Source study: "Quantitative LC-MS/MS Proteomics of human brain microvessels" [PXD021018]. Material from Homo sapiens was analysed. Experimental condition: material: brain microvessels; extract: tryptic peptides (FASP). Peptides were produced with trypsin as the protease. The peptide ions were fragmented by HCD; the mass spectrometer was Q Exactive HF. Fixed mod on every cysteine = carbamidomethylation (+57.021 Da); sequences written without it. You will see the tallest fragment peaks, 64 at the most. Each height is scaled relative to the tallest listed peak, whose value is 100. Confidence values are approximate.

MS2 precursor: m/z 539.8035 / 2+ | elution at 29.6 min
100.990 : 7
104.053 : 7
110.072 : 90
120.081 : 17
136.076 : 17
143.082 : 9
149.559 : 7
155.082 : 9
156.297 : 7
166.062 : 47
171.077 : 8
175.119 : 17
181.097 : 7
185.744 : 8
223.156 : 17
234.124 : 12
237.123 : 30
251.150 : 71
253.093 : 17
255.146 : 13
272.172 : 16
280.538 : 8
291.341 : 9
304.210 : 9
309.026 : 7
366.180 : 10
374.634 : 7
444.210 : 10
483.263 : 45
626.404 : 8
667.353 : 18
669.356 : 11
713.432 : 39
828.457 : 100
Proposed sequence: LHDSIQIPR, 99%
Modified residues: none
Precursor mass error: -0.6 ppm
Share of listed intensity explained: 63%
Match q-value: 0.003
Protein: Dystrophin (DMD, P11532)
Residues: 3238-3246
Precursor neutral mass: 1077.592 Da
Order not shown by the fragments: I5-I7
Fragment annotation: 110.072 is imm H; 175.119 is y1; 223.156 is a2; 251.150 is b2; 253.093 is internal HD; 255.146 is y2-NH3; 272.172 is y2; 366.180 is b3; 444.210 is internal DSIQ; 483.263 is y8²⁺; 626.404 is y5; 713.432 is y6; 828.457 is y7